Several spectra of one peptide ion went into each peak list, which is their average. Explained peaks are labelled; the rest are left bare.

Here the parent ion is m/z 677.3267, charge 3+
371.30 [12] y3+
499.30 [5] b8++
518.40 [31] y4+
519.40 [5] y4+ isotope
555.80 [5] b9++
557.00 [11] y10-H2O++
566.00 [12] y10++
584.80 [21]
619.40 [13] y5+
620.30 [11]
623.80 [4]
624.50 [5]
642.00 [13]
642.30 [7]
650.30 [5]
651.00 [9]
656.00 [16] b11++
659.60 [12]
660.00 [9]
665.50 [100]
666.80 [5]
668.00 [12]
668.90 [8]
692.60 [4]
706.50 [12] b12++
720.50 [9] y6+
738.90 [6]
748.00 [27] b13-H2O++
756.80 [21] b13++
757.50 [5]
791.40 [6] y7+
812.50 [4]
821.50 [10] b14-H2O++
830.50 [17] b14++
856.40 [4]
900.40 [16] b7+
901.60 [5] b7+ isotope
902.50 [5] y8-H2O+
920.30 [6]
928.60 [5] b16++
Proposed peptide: YHSYEGYPIEATTFPVR
Conf.: near certain, 99%
Modifications: none; Chemical formula: C95H132N22O28; Intensity explained: 49%; Bonds covered: 9 of 16

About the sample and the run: Sample organism: Schizosaccharomyces pombe. The data were collected using CID fragmentation. Fragment m/z values are accurate only to about 0.5.